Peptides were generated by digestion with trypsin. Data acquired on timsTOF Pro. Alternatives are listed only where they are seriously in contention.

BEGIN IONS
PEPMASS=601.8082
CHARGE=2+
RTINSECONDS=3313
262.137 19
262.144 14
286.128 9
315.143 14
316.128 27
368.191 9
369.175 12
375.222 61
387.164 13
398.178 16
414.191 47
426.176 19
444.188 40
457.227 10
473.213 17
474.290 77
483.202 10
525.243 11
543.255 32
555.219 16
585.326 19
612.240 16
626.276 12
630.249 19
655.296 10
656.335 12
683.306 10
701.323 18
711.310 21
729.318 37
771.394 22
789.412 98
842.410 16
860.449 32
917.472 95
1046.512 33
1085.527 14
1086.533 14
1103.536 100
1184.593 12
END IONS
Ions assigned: 262.137 -> y2 +DK, 375.222 -> y3 +L, 474.290 -> y4 +V, 789.412 -> y6 +WE, 860.449 -> y7 +A, 917.472 -> y8 +G, 1046.512 -> y9 +E, 1103.536 -> y10 +G, 729.318 -> b7, 585.326 -> y5-H2O, 771.394 -> y6-H2O, 1085.527 -> y10-H2O, 711.310 -> b7-H2O, 701.323 -> a7, 315.143 -> int. GAW, 316.128 -> int. WE, 387.164 -> int. AWE, 444.188 -> int. EGAW, 457.227 -> int. EVLD, 1086.533 -> y10-H2O iso1
Leading candidate: VGEGAWEVLDK
Estimated probability: 99%
Backbone bonds with an ion: 8 of 10 | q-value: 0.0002 | Measured neutral mass: 1201.602 Da